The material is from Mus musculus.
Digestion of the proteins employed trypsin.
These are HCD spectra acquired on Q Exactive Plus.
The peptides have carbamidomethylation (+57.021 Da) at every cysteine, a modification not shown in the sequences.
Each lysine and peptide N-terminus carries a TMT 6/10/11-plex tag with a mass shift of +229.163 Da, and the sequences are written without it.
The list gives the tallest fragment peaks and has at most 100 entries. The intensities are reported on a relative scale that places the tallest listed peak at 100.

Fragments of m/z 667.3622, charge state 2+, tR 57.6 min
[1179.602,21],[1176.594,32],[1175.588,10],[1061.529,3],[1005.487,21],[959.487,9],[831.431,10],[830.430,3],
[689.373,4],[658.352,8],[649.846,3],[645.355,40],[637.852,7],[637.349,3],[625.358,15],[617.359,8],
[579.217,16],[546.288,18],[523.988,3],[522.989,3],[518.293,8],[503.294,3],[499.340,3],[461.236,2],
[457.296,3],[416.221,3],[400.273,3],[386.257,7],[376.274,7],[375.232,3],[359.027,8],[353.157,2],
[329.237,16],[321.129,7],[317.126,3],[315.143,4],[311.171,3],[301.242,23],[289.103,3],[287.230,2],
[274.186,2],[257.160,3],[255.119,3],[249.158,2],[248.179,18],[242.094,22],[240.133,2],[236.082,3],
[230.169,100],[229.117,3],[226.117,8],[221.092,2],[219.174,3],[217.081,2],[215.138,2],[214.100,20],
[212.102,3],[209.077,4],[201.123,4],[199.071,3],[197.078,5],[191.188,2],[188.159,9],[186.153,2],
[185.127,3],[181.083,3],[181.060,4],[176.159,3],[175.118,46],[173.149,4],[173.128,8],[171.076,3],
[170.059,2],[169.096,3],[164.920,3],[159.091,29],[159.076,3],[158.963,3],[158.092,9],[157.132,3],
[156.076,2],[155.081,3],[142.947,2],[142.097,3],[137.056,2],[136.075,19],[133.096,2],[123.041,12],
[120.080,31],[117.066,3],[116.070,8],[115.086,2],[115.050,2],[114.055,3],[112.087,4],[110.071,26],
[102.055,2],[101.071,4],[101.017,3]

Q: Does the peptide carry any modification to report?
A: No, nothing to report.

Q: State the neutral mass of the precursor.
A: That works out to 1332.710 Da: (m/z − 1.00728) × 2.

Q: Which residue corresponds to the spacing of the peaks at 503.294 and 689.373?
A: The interval measures 186.079 and matches tryptophan (W), residue mass 186.079.

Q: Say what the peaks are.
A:
175.118 → y1 +R
274.186 → y2 +V
375.232 → y3 +T
503.294 → y4 +Q
689.373 → y5 +W
1005.487 → y8 +GCV
329.237 → b1 +V
386.257 → b2 +G
546.288 → b3 +C
645.355 → b4 +V
831.431 → b5 +W
959.487 → b6 +Q
158.092 → y1-NH3
257.160 → y2-NH3
301.242 → a1
518.293 → a3
617.359 → a4
658.352 → precursor-H2O^2
317.126 → internal GCV
101.071 → Q immonium
112.087 → R-NH3 immonium
159.091 → W immonium
230.169 → whole tag

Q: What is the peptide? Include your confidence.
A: VGCVWQTVR
Probability: 99%

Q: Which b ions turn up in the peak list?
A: b1, b2, b3, b4, b5 and b6.